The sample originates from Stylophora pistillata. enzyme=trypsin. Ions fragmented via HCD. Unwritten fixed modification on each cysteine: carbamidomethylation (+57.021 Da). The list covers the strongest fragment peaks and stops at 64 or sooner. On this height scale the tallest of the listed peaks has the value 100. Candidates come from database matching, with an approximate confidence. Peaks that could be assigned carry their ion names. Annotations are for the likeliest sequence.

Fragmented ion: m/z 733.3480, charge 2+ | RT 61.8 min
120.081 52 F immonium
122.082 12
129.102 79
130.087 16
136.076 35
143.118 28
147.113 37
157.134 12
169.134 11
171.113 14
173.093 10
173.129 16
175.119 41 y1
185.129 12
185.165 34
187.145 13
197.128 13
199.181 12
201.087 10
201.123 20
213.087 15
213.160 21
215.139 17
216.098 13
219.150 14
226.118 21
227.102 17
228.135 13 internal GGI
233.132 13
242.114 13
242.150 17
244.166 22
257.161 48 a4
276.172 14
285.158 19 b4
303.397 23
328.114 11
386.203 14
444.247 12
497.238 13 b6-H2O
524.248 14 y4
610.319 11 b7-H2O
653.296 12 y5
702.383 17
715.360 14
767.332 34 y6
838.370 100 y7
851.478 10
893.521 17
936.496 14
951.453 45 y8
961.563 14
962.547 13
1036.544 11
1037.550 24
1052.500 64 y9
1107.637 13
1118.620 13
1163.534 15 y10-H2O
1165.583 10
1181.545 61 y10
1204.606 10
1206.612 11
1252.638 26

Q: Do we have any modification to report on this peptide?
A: No reportable modification.

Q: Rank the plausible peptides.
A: GGGIETIANEFSDR
Confidence in the match: 99%

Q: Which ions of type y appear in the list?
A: y1, y4, y5, y6, y7, y8, y9 and y10.